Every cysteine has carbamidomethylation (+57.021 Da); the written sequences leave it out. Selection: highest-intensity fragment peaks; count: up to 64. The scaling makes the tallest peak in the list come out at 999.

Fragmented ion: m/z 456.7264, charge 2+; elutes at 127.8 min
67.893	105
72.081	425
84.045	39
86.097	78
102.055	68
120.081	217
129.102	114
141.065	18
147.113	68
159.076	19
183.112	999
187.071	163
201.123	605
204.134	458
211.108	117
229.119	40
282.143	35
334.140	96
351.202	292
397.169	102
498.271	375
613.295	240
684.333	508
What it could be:
1. EVADFFGK	almost certain, 99%
Modified residues: none
Formula: C43H61N9O13
Monoisotopic mass: 911.4389 Da
Precursor error: -0.7 ppm
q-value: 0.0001
Stretches of unproven order: E1-V2
Marked peaks: y1 147.113; y2 204.134; y3 351.202; y4 498.271; y5 613.295; y6 684.333; b2 229.119; y1-H2O 129.102; b2-H2O 211.108; b3-H2O 282.143; b4-H2O 397.169; a1 102.055; a2 201.123; int. AD-CO 159.076; int. AD 187.071; int. ADF 334.140; immonium V 72.081; immonium E-H2O 84.045; immonium F 120.081

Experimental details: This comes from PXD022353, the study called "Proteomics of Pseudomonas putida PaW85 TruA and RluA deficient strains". Sample origin: Pseudomonas putida KT2440. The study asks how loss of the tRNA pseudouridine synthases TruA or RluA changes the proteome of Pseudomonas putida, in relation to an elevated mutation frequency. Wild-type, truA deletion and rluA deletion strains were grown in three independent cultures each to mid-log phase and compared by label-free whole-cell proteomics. Sample details: strain: PaW85 (KT2440 isogenic); material: whole cells; genotype: wild type; medium: M9 glucose + casamino acids; time: mid-log phase. Protease for the digest: trypsin. The instrument was LTQ Orbitrap XL.